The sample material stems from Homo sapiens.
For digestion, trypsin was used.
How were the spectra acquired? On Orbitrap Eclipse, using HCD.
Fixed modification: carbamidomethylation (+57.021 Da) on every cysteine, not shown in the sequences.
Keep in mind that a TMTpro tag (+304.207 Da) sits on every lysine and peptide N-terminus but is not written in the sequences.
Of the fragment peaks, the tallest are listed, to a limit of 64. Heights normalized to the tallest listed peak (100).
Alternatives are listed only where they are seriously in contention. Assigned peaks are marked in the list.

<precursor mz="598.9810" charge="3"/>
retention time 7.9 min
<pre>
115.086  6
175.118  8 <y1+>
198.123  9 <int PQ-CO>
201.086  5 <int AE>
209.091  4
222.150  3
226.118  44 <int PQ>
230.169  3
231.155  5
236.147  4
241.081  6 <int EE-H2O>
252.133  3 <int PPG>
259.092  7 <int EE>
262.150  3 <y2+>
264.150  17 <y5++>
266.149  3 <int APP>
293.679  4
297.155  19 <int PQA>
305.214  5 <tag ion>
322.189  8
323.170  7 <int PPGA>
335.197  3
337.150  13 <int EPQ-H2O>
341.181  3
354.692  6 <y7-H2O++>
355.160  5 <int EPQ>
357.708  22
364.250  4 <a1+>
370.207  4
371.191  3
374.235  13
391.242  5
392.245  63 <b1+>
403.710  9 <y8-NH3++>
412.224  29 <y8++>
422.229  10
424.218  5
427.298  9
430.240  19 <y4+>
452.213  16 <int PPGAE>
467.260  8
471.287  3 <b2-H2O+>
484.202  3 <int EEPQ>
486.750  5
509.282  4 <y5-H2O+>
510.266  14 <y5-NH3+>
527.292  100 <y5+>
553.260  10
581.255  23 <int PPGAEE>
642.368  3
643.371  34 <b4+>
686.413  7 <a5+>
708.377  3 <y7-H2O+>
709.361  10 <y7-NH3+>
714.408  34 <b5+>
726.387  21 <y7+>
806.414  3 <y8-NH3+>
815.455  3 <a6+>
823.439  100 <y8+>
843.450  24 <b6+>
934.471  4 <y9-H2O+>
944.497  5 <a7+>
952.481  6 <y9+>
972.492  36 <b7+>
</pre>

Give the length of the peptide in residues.
The peptide has 15 residues.

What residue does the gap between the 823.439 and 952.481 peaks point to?
The match is glutamate (E): gap 129.042, residue mass 129.043.

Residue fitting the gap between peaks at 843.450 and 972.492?
The match is glutamate (E): gap 129.042, residue mass 129.043.

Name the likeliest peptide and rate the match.
#1 SPPGAEEPQAPPASR	0.99

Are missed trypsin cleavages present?
Zero missed sites.

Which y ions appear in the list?
y1, y2, y4, y5, y7, y8 and y9.

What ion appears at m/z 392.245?
The ion observed at m/z 392.245 is b1+. It represents the first residue (S), charge 1+.

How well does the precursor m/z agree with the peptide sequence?
Compared with the calculated m/z (598.9817), the error amounts to -1.2 ppm.